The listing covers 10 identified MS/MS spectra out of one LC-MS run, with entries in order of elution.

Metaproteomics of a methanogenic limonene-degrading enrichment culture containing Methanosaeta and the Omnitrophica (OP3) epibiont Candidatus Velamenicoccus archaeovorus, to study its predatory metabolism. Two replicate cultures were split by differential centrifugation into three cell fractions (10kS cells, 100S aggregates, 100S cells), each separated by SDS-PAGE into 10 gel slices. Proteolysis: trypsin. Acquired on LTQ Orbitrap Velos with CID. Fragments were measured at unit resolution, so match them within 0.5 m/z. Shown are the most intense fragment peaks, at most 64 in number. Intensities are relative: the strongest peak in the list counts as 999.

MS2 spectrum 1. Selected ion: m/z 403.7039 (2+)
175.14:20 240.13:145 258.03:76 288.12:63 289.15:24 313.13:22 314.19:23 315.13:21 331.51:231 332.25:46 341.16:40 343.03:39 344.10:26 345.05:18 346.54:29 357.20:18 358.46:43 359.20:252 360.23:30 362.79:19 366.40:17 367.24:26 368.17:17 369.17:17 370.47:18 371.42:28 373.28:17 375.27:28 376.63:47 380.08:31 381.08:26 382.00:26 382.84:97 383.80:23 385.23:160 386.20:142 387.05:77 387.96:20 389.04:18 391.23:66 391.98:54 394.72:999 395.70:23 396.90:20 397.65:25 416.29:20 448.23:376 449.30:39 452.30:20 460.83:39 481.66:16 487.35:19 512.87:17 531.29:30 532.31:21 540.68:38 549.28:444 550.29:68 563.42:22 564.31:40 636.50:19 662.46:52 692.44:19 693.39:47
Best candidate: GSITGTDR
Est. probability: 99%
Next best: n/a
Monoisotopic mass: 805.3930 Da
Precursor neutral mass: 805.393 Da
What each peak is: y3 +TDR (391.23), y4 +G (448.23), y5 +T (549.28), y6++ +I (331.51), b4 (359.20), y5-H2O (531.29), b3-H2O (240.13), b4-H2O (341.16), precursor-H2O++ (394.72), b4 isotope (360.23), y4 isotope (449.30), y5 isotope (550.29)

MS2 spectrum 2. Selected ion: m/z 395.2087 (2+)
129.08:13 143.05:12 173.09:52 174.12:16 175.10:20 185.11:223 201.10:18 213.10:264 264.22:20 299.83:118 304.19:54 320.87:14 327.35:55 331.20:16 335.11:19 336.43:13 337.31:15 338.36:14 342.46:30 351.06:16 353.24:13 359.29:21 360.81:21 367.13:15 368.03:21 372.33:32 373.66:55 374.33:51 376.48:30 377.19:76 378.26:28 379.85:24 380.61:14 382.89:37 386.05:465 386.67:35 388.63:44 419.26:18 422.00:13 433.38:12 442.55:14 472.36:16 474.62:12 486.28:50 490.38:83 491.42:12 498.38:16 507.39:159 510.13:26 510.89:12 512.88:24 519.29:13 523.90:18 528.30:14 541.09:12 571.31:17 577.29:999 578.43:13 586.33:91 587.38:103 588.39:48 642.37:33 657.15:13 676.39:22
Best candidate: IVSADER
Est. probability: 99%
Next best: n/a
Monoisotopic mass: 788.4028 Da
Precursor neutral mass: 788.403 Da
What each peak is: y2 +ER (304.19), y4 +AD (490.38), y5 +S (577.29), y6 +V (676.39), b2 +IV (213.10), b5 +SAD (486.28), a2 (185.11), a6 (587.38), precursor-H2O++ (386.05), y4 isotope (491.42), y5 isotope (578.43)

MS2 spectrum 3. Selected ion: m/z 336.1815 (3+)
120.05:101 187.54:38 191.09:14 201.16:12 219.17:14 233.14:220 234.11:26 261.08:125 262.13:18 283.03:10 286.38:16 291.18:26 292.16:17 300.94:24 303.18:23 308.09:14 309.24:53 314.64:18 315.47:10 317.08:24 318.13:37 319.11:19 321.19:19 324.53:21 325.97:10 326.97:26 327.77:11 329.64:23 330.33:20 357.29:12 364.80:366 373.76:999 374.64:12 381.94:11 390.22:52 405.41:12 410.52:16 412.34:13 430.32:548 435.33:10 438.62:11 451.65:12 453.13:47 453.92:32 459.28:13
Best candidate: FLENEAKR
Est. probability: 99%
Next best: n/a
Monoisotopic mass: 1005.5243 Da
Precursor neutral mass: 1005.523 Da
What each peak is: y2 +KR (303.18), y5++ +NEA (309.24), y6++ +E (373.76), y7++ +L (430.32), b2 +FL (261.08), b3 +E (390.22), b5++ +NE (317.08), y6-H2O++ (364.80), a2 (233.14), immonium F (120.05)

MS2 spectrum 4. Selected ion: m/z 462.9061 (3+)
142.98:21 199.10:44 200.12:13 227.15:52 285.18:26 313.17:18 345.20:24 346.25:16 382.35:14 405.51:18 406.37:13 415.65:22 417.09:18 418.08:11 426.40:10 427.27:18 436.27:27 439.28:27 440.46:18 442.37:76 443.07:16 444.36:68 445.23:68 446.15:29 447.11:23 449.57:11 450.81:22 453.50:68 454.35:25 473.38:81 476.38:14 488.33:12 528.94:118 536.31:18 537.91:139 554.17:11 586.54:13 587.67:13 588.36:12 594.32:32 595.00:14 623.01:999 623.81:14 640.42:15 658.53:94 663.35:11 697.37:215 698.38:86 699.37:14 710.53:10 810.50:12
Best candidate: AAGIEPKDEMGIR
Est. probability: 99%
Next best: n/a
Monoisotopic mass: 1385.6973 Da
Precursor neutral mass: 1385.696 Da
What each peak is: y3 +GIR (345.20), y8++ (473.38), y9++ +E (537.91), y10++ +I (594.32), y11++ +G (623.01), y12++ +A (658.53), y12+++ (439.28), b2 +AA (142.98), b5 +GIE (442.37), y9-H2O++ (528.94), a4 (285.18)

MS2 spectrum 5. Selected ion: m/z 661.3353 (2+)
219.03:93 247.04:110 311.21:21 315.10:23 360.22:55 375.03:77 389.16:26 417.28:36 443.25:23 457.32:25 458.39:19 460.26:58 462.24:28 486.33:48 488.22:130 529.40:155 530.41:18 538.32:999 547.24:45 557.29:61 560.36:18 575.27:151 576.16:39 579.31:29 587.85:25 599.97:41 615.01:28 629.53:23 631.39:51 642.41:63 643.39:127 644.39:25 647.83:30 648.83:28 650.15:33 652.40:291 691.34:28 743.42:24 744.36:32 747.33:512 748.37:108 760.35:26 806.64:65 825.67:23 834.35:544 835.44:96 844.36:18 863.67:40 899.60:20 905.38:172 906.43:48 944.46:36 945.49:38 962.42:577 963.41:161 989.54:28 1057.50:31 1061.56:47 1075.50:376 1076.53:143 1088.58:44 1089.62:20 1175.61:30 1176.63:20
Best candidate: FVIGASPASDTEK
Est. probability: 99%
Next best: n/a
Monoisotopic mass: 1320.6561 Da
Precursor neutral mass: 1320.656 Da
What each peak is: y5 (579.31), y7 +PA (747.33), y8 +S (834.35), y9 +A (905.38), y10 +G (962.42), y11 +I (1075.50), y11++ (538.32), y12++ +V (587.85), b2 +FV (247.04), b3 +I (360.22), b4 +G (417.28), b5 +A (488.22), b6 +S (575.27), b8 +PA (743.42), b10 +SD (945.49), b12 +TE (1175.61), y10-H2O (944.46), y11-H2O (1057.50), y11-H2O++ (529.40), b6-H2O (557.29), a2 (219.03), a4 (389.16), a5 (460.26), precursor-H2O++ (652.40), b6 isotope (576.16), y7 isotope (748.37), y8 isotope (835.44), y9 isotope (906.43), y10 isotope (963.41), y11 isotope (1076.53), b12 isotope (1176.63)

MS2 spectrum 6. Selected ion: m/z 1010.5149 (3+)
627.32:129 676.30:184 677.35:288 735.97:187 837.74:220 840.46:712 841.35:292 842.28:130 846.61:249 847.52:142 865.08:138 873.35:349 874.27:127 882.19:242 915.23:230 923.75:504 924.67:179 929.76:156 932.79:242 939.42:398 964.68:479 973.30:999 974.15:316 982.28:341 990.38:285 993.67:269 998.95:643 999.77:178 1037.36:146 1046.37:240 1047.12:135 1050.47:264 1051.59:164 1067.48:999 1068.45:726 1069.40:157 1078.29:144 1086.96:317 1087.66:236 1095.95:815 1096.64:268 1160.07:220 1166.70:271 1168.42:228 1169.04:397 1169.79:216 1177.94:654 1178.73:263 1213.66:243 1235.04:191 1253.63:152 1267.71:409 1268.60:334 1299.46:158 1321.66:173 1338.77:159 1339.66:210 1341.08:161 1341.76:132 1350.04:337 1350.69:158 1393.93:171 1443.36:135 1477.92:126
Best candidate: IIYNTAPNKLGYGANTATVQVYDETGQK
Est. probability: 90%
Next best: n/a
Monoisotopic mass: 3028.5142 Da
Precursor neutral mass: 3028.523 Da
What each peak is: y6 (677.35), y7 +Y (840.46), y8 +V (939.42), y9 +Q (1067.48), y10 +V (1166.70), y11 +T (1267.71), y12 +A (1338.77), y22++ (1177.94), b6 (676.30), b16++ (846.61), b17++ +A (882.19), b18++ +T (932.79), b19++ +V (982.28), b20++ +Q (1046.37), b21++ +V (1095.95), b23++ +YD (1235.04), b24++ +E (1299.46), b25++ +T (1350.04), y9-NH3 (1050.47), y12-NH3 (1321.66), b19-H2O++ or y27+++ (973.30), y7 isotope (841.35), y9-NH3 isotope (1051.59), y9 isotope (1068.45), y11 isotope (1268.60)

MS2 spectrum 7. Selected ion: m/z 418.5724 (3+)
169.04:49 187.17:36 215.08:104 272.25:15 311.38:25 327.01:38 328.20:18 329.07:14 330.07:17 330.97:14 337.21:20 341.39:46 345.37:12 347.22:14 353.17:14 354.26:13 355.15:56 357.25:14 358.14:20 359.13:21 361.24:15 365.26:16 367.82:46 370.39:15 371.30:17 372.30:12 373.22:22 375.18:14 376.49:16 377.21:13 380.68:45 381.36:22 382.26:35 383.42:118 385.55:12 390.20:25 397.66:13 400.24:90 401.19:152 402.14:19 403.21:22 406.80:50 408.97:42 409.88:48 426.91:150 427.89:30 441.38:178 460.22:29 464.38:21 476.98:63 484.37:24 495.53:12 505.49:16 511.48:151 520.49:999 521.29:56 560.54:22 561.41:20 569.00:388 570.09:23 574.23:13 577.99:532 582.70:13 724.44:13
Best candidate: VDSAFIHLVPR
Est. probability: 99%
Next best: n/a
Monoisotopic mass: 1252.6928 Da
Precursor neutral mass: 1252.695 Da
What each peak is: y4 (484.37), y5++ +H (311.38), y6++ +I (367.82), y7++ +F (441.38), y8++ +A (476.98), y9++ +S (520.49), y10++ +D (577.99), b2 +VD (215.08), b4 +SA (373.22), y9-H2O++ (511.48), y10-H2O++ (569.00), b4-H2O (355.15)

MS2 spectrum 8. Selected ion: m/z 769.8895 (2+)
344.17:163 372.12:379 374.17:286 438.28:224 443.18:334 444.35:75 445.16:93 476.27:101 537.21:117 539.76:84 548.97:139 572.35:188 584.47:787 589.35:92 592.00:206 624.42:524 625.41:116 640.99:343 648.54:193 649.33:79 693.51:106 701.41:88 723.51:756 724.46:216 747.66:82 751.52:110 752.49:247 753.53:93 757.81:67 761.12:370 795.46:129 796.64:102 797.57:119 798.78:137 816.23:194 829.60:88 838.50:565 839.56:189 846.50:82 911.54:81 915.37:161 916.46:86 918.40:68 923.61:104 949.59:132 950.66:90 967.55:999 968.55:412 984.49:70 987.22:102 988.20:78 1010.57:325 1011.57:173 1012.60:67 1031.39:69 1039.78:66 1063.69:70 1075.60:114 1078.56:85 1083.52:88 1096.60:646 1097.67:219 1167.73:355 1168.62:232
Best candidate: [Gln->pyro-Glu]-QFIAEEDVSVYKK
Est. probability: 99%
Next best: n/a
Monoisotopic mass: 1537.7664 Da
Precursor neutral mass: 1537.764 Da
What each peak is: y3 +YKK (438.28), y5 +SV (624.42), y6 +V (723.51), y7 +D (838.50), y8 +E (967.55), y9 +E (1096.60), y9++ (548.97), y10 +A (1167.73), y10++ (584.47), y11++ +I (640.99), b3 +[Gln->pyro-Glu]-QFI (372.12), b4 +A (443.18), b5 +E (572.35), b6 +E (701.41), b7 +D (816.23), b8 +V (915.37), y9-H2O (1078.56), b9-H2O (984.49), b10-H2O (1083.52), a3 (344.17), precursor-H2O++ (761.12), b4 isotope (444.35), y5 isotope (625.41), y6 isotope (724.46), y7 isotope (839.56), b8 isotope (916.46), y8 isotope (968.55), y9 isotope (1097.67), y10 isotope (1168.62)

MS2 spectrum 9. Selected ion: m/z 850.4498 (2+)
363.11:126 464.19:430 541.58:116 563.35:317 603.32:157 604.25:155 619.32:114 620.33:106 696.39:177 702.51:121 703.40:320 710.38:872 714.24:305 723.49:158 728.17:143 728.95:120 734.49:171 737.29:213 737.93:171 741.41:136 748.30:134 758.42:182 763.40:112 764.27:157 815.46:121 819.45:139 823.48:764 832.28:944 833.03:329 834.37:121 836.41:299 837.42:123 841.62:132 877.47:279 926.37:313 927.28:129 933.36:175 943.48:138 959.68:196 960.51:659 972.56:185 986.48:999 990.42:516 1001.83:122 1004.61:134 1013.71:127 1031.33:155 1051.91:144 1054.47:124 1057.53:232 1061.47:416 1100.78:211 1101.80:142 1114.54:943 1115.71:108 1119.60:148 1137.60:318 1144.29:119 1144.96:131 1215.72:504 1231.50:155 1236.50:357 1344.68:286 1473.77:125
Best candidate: ILEETGAYLFVTTSR
Est. probability: 99%
Next best: n/a
Monoisotopic mass: 1698.8829 Da
Precursor neutral mass: 1698.885 Da
What each peak is: y3 +TSR (363.11), y4 +T (464.19), y5 +V (563.35), y6 +F (710.38), y7 +L (823.48), y8 +Y (986.48), y9 +A (1057.53), y10 +G (1114.54), y11 +T (1215.72), y12 +E (1344.68), y13 +E (1473.77), y13++ (737.29), b7 (714.24), b8 +Y (877.47), b9 +L (990.42), b10 +F (1137.60), b11 +V (1236.50), b7-H2O (696.39), b9-H2O (972.56), b10-H2O (1119.60), precursor-H2O++ (841.62), y10 isotope (1115.71)

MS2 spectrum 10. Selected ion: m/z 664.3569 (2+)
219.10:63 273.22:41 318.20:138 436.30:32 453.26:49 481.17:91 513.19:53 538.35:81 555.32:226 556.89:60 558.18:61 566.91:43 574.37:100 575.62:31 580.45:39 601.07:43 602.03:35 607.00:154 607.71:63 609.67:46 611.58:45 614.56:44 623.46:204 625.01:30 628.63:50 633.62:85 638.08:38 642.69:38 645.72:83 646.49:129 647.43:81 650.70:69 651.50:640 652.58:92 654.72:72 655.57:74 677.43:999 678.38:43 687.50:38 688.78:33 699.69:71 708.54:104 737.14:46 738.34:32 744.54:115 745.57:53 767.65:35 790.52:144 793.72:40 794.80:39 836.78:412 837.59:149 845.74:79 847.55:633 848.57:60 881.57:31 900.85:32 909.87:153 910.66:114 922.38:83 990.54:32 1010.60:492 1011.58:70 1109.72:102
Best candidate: AFVYGLPELYR
Est. probability: 99%
Next best: n/a
Monoisotopic mass: 1326.6972 Da
Precursor neutral mass: 1326.699 Da
What each peak is: y4 (580.45), y5 +P (677.43), y6 +L (790.52), y7 +G (847.55), y8 +Y (1010.60), y9 +V (1109.72), y9++ (555.32), b2 +AF (219.10), b3 +V (318.20), b4 +Y (481.17), b5 +G (538.35), b6 +L (651.50), b9 +PEL (990.54), a4 (453.26), a6 (623.46), precursor-H2O++ (655.57), b6 isotope (652.58), y5 isotope (678.38), y7 isotope (848.57), y8 isotope (1011.58)